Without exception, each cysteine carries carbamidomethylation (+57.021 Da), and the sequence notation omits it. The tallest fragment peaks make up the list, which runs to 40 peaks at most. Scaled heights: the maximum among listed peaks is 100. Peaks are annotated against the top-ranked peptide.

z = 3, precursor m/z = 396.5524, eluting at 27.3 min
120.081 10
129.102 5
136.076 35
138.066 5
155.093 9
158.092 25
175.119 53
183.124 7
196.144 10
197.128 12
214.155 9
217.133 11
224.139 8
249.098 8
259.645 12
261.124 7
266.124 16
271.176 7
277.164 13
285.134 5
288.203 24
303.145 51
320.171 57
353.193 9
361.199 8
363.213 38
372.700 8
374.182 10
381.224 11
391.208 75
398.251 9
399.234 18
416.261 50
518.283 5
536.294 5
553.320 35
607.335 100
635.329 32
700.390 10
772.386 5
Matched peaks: 175.119 -> y1+, 288.203 -> y2+, 416.261 -> y3+, 553.320 -> y4+, 277.164 -> y4++, 700.390 -> y5+, 320.171 -> b2+, 391.208 -> b3+, 635.329 -> b5+, 772.386 -> b6+, 158.092 -> y1-NH3+, 271.176 -> y2-NH3+, 398.251 -> y3-H2O+, 399.234 -> y3-NH3+, 536.294 -> y4-NH3+, 303.145 -> b2-NH3+, 374.182 -> b3-NH3+, 363.213 -> a3+, 607.335 -> a5+, 266.124 -> internal-HQ, 285.134 -> internal-FH, 120.081 -> imm. F, 136.076 -> imm. Y
Peptide: YRAPFHQLR
Chance of being right: 0.99
Mods: none
Formula: C55H82N18O12
Precursor error: -0.5 ppm
Matched intensity: 83%
Backbone bonds with an ion: 7 of 8
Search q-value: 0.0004
Neutral mass: 1186.635 Da

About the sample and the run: Proteolysis was carried out with trypsin. Data acquired on Orbitrap Fusion.